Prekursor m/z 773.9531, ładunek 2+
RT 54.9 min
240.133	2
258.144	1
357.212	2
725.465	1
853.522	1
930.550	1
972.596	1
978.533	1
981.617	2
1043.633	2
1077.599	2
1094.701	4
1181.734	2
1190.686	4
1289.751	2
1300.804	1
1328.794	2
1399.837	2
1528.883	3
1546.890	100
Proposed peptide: GSLVIVRAGKISFAE
Match confidence: high
Mods: none
Theoretical neutral mass: 1545.8879 Da
Precursor mass error: +2.4 ppm
Explained intensity: 95%
Bond coverage: 11 of 14
From protein: Transferrin receptor protein 1 (TFRC, A0AAA9U1C1)
Position in protein: 298-312
Taxon: Bos taurus
Residues the ladder does not order: G1-L3, A8-G9
Interpreted peaks: 240.133 -> b3-H2O, 258.144 -> b3, 357.212 -> b4, 725.465 -> b7, 853.522 -> b9, 978.533 -> y9, 981.617 -> b10, 1077.599 -> y10, 1094.701 -> b11, 1181.734 -> b12, 1190.686 -> y11, 1289.751 -> y12, 1300.804 -> a13, 1328.794 -> b13, 1399.837 -> b14, 1546.890 -> p

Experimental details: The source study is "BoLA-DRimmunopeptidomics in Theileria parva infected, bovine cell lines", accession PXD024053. Organism: Bos taurus. Digestion protocol: none (no protease).